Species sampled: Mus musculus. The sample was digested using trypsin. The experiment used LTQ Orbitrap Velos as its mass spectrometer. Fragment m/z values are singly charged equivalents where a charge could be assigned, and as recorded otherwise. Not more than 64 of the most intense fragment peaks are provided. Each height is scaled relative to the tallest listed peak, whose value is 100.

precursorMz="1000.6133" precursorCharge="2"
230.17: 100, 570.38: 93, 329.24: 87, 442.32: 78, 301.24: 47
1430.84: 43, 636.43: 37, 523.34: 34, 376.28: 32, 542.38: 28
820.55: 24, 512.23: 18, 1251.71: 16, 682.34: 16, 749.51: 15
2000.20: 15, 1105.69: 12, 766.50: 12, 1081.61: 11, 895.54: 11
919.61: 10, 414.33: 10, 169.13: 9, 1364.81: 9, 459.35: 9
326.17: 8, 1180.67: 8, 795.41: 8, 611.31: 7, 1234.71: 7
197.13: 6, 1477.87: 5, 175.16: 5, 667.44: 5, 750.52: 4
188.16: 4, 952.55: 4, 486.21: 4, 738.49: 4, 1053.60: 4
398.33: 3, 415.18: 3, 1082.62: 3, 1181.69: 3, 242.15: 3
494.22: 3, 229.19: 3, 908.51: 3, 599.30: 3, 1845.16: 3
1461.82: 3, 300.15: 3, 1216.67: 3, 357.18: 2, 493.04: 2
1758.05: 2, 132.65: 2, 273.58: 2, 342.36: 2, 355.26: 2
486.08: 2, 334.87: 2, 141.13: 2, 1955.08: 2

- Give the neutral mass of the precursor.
  Neutral mass: 1999.212 Da; formula: (m/z − 1.00728) × 2.

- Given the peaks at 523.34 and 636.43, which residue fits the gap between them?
  The gap is 113.09, which matches leucine or isoleucine (L/I), residue mass 113.08.

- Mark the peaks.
  376.28,y1
523.34,y2
636.43,y3
749.51,y4
820.55,y5
1105.69,y8
1234.71,y9
1430.84,y11
329.24,b1
442.32,b2
570.38,b3
667.44,b4
766.50,b5
895.54,b6
1081.61,b8
1180.67,b9
1251.71,b10
1364.81,b11
1477.87,b12
301.24,a1
414.33,a2
542.38,a3
2000.20,parent
169.13,int(PV-CO)
197.13,int(PV)
242.15,int(LQ)
326.17,int(PVE)
357.18,int(GEVA)
415.18,int(VEGE)
512.23,int(PVEGE)
611.31,int(PVEGEV)
230.17,whole tag

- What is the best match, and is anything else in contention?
  * (+229.16)-VLQPVEGEVAILFK(+229.16) (99%)

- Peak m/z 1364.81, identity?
  The ion at m/z 1364.81 is b11, corresponding to the first 11 residues (VLQPVEGEVAI), charge 1+.

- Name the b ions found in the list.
  b1, b2, b3, b4, b5, b6, b8, b9, b10, b11 and b12.

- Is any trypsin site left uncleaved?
  Count: 0.